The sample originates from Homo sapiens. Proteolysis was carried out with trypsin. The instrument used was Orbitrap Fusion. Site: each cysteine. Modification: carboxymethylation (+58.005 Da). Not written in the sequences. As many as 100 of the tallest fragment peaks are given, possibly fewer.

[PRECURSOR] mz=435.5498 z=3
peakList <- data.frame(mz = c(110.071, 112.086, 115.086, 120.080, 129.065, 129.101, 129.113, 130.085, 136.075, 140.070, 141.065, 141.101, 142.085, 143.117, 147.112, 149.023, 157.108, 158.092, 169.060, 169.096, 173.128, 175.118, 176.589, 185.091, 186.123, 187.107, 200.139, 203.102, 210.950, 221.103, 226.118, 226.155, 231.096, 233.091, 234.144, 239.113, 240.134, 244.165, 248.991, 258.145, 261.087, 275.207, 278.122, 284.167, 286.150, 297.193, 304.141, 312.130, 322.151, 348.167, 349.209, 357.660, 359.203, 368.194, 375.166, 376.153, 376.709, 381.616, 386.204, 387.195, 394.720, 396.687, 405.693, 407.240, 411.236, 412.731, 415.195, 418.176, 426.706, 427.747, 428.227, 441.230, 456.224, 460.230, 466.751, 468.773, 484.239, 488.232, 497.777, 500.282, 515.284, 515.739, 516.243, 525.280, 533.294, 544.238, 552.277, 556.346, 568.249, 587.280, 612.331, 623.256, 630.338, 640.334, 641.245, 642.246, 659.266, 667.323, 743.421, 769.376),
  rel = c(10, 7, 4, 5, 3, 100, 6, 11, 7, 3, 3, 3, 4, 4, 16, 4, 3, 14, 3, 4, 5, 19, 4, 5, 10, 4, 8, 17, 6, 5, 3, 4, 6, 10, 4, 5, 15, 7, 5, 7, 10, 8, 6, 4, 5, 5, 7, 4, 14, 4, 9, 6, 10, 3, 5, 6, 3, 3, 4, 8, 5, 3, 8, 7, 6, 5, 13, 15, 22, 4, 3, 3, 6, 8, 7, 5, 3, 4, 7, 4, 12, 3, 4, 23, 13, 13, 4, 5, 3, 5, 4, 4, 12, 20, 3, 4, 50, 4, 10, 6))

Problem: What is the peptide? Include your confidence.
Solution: REEEDIEEKK, probability 0.99

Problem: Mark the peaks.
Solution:
ion	m/z
Imm-R-NH3	112.086
y1-H2O	129.101
a1	129.113
y1-NH3	130.085
y1	147.112
y4-H2O++	258.145
y2	275.207
b2	286.150
a3	387.195
b3	415.195
y4-H2O	515.284
a4	516.243
y4	533.294
b4	544.238
b5-H2O	641.245
b5-NH3	642.246
b5	659.266

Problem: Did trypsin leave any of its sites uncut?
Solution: Yes, 2: after R1 and K9.

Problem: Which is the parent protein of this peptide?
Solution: Protein diaphanous homolog 3 (DIAPH3, Q9NSV4), residues 694 to 703.